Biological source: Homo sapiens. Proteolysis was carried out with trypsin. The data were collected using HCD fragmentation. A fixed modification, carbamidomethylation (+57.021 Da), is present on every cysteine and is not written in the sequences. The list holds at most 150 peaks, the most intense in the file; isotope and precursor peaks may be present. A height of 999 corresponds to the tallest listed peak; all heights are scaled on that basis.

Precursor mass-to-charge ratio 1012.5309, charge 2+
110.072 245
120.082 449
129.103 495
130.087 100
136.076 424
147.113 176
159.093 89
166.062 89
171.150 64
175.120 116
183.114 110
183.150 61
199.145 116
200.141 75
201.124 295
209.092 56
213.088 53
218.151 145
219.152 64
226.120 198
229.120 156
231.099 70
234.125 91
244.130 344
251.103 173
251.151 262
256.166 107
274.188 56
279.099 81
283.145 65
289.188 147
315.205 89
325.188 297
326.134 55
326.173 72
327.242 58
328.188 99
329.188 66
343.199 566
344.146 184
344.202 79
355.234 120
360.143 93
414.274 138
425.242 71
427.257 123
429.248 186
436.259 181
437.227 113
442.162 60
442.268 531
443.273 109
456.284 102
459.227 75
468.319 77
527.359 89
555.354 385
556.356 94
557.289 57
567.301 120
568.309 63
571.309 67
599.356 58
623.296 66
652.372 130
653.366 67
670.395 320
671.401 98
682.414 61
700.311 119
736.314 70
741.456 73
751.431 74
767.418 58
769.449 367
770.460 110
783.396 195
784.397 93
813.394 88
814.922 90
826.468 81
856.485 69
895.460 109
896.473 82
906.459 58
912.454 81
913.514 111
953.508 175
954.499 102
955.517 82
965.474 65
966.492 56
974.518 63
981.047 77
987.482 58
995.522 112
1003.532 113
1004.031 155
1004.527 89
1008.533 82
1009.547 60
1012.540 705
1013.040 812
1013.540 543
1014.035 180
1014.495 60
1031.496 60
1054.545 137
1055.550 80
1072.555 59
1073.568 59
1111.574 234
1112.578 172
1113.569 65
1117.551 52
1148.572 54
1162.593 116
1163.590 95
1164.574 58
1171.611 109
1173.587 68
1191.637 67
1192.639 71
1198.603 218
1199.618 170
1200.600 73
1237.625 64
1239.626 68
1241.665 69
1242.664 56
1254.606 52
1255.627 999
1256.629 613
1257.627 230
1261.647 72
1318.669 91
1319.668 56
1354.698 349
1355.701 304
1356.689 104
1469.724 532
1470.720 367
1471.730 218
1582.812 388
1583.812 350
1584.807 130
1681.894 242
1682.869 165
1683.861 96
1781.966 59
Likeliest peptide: DKVVLDVGSGTGILSM[Oxidation]FAAK
Reliability: probable
Chemical formula: C89H150N22O29S
Precursor error: -9.2 ppm
Protein: Protein arginine N-methyltransferase 8 (PRMT8, Q9NR22)
Position in protein: 112-131
Taxon: Homo sapiens
Order taken from the database: D1-K2, G12-I13, L14-M16
What each peak is:
120.08,imm. F
129.10,y1-H2O
130.09,y1-NH3
147.11,y1
171.15,internal-VV-CO
199.15,internal-VV
200.14,y2-H2O
201.12,y2-NH3
218.15,y2
226.12,b2-H2O
229.12,internal-LD
244.13,b2
289.19,y3
315.21,a3
325.19,b3-H2O
326.17,b3-NH3
327.24,internal-KVV
328.19,internal-VLD
343.20,b3
344.20,b3 M+1
414.27,a4
425.24,b4-NH3
427.26,internal-VVLD
436.26,y4
442.27,b4
443.27,b4 M+1
527.36,a5
555.35,b5
556.36,b5 M+1
652.37,b6-H2O
741.46,a7
751.43,b7-H2O
769.45,b7
783.40,y7
784.40,y7 M+1
826.47,b8
895.46,b18-NH3++
913.51,b9
953.51,y9
1003.53,p-H2O++
1004.03,p-NH3++
1004.53,p-NH3++ M+1
1012.54,p++
1013.04,p++ M+1
1013.54,p++ M+2
1014.04,p++ M+3
1054.55,y10
1055.55,y10 M+1
1111.57,y11
1112.58,y11 M+1
1191.64,y13-CH4SO
1192.64,y13-CH4SO M+1
1198.60,y12
1237.63,y13-H2O
1241.67,b13
1242.66,b13 M+1
1255.63,y13
1256.63,y13 M+1
1257.63,y13 M+2
1354.70,y14
1355.70,y14 M+1
1469.72,y15
1470.72,y15 M+1
1471.73,y15 M+2
1582.81,y16
1583.81,y16 M+1
1584.81,y16 M+2
1681.89,y17